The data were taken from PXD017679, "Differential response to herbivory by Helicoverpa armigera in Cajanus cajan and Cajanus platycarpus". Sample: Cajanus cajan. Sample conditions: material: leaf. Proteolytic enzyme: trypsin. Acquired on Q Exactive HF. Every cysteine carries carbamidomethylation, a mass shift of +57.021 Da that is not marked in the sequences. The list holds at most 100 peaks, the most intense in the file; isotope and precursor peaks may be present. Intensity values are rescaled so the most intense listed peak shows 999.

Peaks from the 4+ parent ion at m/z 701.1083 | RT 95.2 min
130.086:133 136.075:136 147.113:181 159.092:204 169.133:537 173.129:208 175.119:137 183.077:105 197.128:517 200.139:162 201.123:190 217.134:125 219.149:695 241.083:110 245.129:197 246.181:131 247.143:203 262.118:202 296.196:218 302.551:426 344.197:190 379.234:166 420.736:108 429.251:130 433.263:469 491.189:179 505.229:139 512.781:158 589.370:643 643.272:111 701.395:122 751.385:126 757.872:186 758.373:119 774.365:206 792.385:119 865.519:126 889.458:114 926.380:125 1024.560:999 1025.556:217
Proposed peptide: FVEESSIPVVTVFNNDPSNHPFVVK
Assignment confidence: 90%
Modifications: none | Intensity explained: 70% | Backbone bonds with an ion: 9 of 24 | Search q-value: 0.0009 | Species: Cajanus cajan | Neutral mass: 2800.404 Da | Stretches of unproven order: F1-V2, S5-V12, F13-D16, P17-S18, N19-H20, P21-F22
Peaks accounted for:
y1: 147.113
y2: 246.181
y3^2: 173.129
y5: 589.370
y7^2: 420.736
y9: 1024.560
y9^2: 512.781
y13^2: 757.872
b2: 247.143
b4: 505.229
y1-17: 130.086
b7-18: 774.365
a2: 219.149
internal PV-28: 169.133
internal PV: 197.128
internal SI: 201.123
internal PF-28: 217.134
internal PF: 245.129
internal FN: 262.118
internal PVV: 296.196
internal PFV: 344.197
internal FNND: 491.189
y13^2 iso1: 758.373
y9 iso1: 1025.556